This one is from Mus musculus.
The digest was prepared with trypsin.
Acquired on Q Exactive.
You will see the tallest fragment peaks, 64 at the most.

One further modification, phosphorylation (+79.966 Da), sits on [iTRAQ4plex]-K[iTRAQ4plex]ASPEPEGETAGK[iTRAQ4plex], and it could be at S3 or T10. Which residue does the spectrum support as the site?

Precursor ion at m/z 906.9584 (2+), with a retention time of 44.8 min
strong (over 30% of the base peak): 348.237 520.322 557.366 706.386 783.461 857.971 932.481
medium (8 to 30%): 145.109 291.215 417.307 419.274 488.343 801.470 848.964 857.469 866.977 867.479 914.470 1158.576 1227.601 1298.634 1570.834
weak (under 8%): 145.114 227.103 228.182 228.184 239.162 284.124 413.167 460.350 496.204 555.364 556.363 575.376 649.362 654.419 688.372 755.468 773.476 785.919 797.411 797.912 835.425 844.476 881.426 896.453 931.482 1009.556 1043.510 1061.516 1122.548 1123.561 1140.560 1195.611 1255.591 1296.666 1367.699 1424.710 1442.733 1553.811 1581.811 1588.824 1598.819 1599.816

The modification sits at S3, so the peptide is [iTRAQ4plex]-K[iTRAQ4plex]AS[Phospho]PEPEGETAGK[iTRAQ4plex]. S3, not T10, is consistent with y4 at 520.322, y6 at 706.386 and y8 at 932.481.

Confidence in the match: high, 99%
Marked peaks:
mz,ion
291.215,y1
348.237,y2
419.274,y3
520.322,y4
649.362,y5
706.386,y6
835.425,y7
932.481,y8
1061.516,y9
1158.576,y10
417.307,b1
488.343,b2
688.372,y6-18
914.470,y8-18
1043.510,y9-18
1140.560,y10-18
1227.601,y11-98
1298.634,y12-98
557.366,b3-98
654.419,b4-98
783.461,b5-98
1009.556,b7-98
1195.611,b9-98
1296.666,b10-98
1367.699,b11-98
460.350,a2
857.971,prec-98^2+
227.103,PE internal
284.124,PEG internal
413.167,EPEG internal
145.109,tag ion